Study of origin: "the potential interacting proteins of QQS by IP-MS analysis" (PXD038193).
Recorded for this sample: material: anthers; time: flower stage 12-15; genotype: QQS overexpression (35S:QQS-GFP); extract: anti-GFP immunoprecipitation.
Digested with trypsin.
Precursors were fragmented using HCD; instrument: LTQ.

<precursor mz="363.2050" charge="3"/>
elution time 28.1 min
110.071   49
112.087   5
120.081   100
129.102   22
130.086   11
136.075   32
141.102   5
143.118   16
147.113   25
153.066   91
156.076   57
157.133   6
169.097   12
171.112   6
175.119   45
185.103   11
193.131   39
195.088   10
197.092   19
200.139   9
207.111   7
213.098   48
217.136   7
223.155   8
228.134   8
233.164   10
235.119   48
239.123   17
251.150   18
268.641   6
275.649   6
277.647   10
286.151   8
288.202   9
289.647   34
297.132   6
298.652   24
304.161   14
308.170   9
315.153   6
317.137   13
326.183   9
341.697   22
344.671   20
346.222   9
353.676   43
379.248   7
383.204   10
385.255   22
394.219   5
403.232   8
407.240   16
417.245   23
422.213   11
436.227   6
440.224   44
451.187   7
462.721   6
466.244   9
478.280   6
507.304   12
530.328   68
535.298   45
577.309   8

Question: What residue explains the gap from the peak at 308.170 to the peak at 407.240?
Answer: The gap is 99.070, which matches valine (V), residue mass 99.068.

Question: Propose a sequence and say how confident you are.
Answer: HLGVAGLGGLGH
Confidence: 99%

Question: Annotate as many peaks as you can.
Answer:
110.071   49 H immonium
112.087   5 ?
120.081   100 ?
129.102   22 ?
130.086   11 ?
136.075   32 ?
141.102   5 ?
143.118   16 ?
147.113   25 ?
153.066   91 ?
156.076   57 y1
157.133   6 ?
169.097   12 ?
171.112   6 ?
175.119   45 ?
185.103   11 ?
193.131   39 ?
195.088   10 y2-H2O
197.092   19 ?
200.139   9 ?
207.111   7 ?
213.098   48 y2
217.136   7 ?
223.155   8 a2
228.134   8 int(GVA)
233.164   10 ?
235.119   48 ?
239.123   17 ?
251.150   18 b2
268.641   6 ?
275.649   6 ?
277.647   10 ?
286.151   8 ?
288.202   9 ?
289.647   34 ?
297.132   6 ?
298.652   24 ?
304.161   14 ?
308.170   9 b3
315.153   6 ?
317.137   13 ?
326.183   9 y3
341.697   22 ?
344.671   20 ?
346.222   9 ?
353.676   43 ?
379.248   7 ?
383.204   10 y4
385.255   22 ?
394.219   5 ?
403.232   8 ?
407.240   16 b4
417.245   23 ?
422.213   11 ?
436.227   6 ?
440.224   44 y5
451.187   7 ?
462.721   6 ?
466.244   9 ?
478.280   6 b5
507.304   12 a6
530.328   68 ?
535.298   45 b6
577.309   8 ?

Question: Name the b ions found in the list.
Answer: b2, b3, b4, b5 and b6.

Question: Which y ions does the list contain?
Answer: y1, y2, y3, y4 and y5.